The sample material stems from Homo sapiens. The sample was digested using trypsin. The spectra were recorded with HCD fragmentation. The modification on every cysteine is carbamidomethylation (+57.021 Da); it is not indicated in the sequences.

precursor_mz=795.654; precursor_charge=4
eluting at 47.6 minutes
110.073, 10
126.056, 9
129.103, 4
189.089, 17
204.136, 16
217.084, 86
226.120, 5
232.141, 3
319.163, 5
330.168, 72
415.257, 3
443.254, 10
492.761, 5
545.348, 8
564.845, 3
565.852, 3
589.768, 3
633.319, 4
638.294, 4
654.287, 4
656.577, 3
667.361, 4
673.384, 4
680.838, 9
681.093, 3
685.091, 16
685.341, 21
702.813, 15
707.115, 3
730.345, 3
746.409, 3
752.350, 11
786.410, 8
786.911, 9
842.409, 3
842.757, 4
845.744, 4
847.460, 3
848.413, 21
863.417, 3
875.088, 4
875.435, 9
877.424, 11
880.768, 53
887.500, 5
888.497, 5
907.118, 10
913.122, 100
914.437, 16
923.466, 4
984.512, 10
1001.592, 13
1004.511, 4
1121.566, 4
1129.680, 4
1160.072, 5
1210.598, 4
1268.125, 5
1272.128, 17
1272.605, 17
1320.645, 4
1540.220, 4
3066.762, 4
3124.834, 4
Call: SELLPPPQMEESELHEVLHHTLTNVDGK
Reliability: probable
Monoisotopic mass: 3178.5605 Da
Explained intensity: 62%
Source protein: eIF-2-alpha kinase GCN2 (EIF2AK4, Q9P2K8)
Taxon: Homo sapiens
Observed mass: 3178.587 Da
Order taken from the database: S1-E2, P7-E16, V17-L18, T23-V25, G27-K28
Matched peaks:
110.073, 10 [immonium H]
126.056, 9 [?]
129.103, 4 [y1-H2O]
189.089, 17 [a2]
204.136, 16 [y2]
217.084, 86 [b2]
226.120, 5 [int. PQ]
232.141, 3 [?]
319.163, 5 [y3]
330.168, 72 [b3]
415.257, 3 [a4]
443.254, 10 [b4]
492.761, 5 [y9++]
545.348, 8 [?]
564.845, 3 [?]
565.852, 3 [?]
589.768, 3 [?]
633.319, 4 [y6]
638.294, 4 [?]
654.287, 4 [?]
656.577, 3 [?]
667.361, 4 [y12++]
673.384, 4 [?]
680.838, 9 [?]
681.093, 3 [?]
685.091, 16 [?]
685.341, 21 [?]
702.813, 15 [?]
707.115, 3 [?]
730.345, 3 [?]
746.409, 3 [y7]
752.350, 11 [?]
786.410, 8 [?]
786.911, 9 [?]
842.409, 3 [?]
842.757, 4 [?]
845.744, 4 [?]
847.460, 3 [y8]
848.413, 21 [y22+++]
863.417, 3 [?]
875.088, 4 [?]
875.435, 9 [?]
877.424, 11 [?]
880.768, 53 [y23+++]
887.500, 5 [?]
888.497, 5 [?]
907.118, 10 [?]
913.122, 100 [y24+++]
914.437, 16 [?]
923.466, 4 [?]
984.512, 10 [y9]
1001.592, 13 [?]
1004.511, 4 [?]
1121.566, 4 [y10]
1129.680, 4 [?]
1160.072, 5 [?]
1210.598, 4 [?]
1268.125, 5 [?]
1272.128, 17 [y22++]
1272.605, 17 [?]
1320.645, 4 [y23++]
1540.220, 4 [?]
3066.762, 4 [?]
3124.834, 4 [?]